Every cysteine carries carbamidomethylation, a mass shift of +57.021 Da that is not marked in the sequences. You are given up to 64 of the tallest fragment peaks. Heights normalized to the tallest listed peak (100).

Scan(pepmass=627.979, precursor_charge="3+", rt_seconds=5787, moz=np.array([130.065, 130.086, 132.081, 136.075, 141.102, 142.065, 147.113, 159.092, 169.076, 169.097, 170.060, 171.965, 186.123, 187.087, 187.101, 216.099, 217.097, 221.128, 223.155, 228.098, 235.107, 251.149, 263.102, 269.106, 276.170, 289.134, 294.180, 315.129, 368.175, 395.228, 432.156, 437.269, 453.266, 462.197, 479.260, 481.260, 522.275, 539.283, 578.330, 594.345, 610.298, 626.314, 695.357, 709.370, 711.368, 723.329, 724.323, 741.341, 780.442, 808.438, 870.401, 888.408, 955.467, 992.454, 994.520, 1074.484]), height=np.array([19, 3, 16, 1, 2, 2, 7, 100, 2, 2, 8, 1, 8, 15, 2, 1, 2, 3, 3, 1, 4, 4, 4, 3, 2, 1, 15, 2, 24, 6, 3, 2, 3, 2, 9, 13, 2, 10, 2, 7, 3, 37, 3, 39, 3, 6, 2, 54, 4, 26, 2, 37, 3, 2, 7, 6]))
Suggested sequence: VMHILDVWFDSGSTFK
Estimated probability: 0.99
Also possible: -
Mods: none | Theoretical neutral mass: 1880.9131 Da | Matched intensity: 79% | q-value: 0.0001 | Organism: Helicobacter pylori
Explained peaks: 130.086 -> y1-NH3, 147.113 -> y1, 159.092 -> Imm-W, 223.155 -> int(HI-CO), 235.107 -> int(FD-CO), 251.149 -> int(HI), 263.102 -> int(FD), 269.106 -> int(MH), 276.170 -> y2-H2O, 294.180 -> y2, 368.175 -> b3, 395.228 -> y3, 453.266 -> a4, 479.260 -> int(HILD), 481.260 -> b4, 539.283 -> y5, 594.345 -> b5, 626.314 -> y6, 709.370 -> b6, 723.329 -> y7-H2O, 741.341 -> y7, 780.442 -> a7, 808.438 -> b7, 870.401 -> y8-H2O, 888.408 -> y8, 994.520 -> b8, 1074.484 -> y9

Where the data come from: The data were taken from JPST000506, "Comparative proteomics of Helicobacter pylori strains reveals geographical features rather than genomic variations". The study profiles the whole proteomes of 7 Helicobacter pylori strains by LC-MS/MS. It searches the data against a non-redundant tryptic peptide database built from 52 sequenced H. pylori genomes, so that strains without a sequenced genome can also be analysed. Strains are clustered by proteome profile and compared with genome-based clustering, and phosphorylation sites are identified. The sample: organism: Helicobacter pylori. Cleaved with trypsin.